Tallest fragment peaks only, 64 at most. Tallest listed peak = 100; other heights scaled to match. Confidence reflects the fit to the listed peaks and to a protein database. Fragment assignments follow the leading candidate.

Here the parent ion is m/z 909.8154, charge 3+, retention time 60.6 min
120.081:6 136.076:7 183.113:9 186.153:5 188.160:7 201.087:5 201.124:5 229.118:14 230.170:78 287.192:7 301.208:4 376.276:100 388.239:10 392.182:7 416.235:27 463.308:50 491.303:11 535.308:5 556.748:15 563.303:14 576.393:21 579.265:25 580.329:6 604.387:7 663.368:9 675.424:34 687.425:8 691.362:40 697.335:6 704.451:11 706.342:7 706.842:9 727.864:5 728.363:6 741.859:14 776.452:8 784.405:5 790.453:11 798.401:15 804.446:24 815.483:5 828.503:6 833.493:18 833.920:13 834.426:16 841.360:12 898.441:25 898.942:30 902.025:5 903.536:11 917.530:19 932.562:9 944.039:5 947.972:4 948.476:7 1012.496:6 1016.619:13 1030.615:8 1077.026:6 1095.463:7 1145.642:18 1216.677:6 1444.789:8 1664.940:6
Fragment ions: 120.081 -> immonium F | 183.113 -> LS-H2O internal | 201.087 -> AE internal | 201.124 -> LS internal | 229.118 -> EV internal | 230.170 -> whole tag | 301.208 -> b1 | 376.276 -> y1 | 463.308 -> y2 | 556.748 -> b7²⁺ | 576.393 -> y3 | 579.265 -> b3 | 687.425 -> y4-NH3 | 697.335 -> b10-H2O²⁺ | 704.451 -> y4 | 706.342 -> b10²⁺ | 706.842 -> b10²⁺ 13C | 741.859 -> b11²⁺ | 798.401 -> b12²⁺ | 815.483 -> y5-H2O | 833.493 -> y5 | 833.920 -> b13²⁺ | 834.426 -> b13²⁺ 13C | 841.360 -> b5 | 898.441 -> b14²⁺ | 898.942 -> b14²⁺ 13C | 932.562 -> y6 | 944.039 -> y15²⁺ | 947.972 -> b15²⁺ | 948.476 -> b15²⁺ 13C | 1012.496 -> b16²⁺ | 1095.463 -> b7-NH3
Peptide call: (tmt)-AM(diox)DFDRDVLSALAEVEQLSK(tmt) [probable, 85%]; alternatively another sequence or form [unlikely, 15%]
Formula: C112[13C]8H197N27[15N]2O40S | Mass error: +1.5 ppm | Cleavages seen: 14 of 19 | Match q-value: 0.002 | Protein match: Laminin subunit beta-1 (Lamb1, P02469) | Residues: 1444-1463 | Taxon: Mus musculus | Neutral mass: 2726.424 Da

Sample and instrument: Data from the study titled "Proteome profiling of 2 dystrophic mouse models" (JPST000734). organism=Mus musculus. The sample: strain: C57BL/6 background; material: tibialis anterior muscle; health: mixed: healthy and Duchenne muscular dystrophy models; time: 80 weeks of age; multiplexed genotypes: wild type, mdx, mdx52 (3 mice each); fraction: IEF fraction 22. The protein sample was treated with trypsin for digestion. The spectra come from Q Exactive, and fragmentation was by HCD.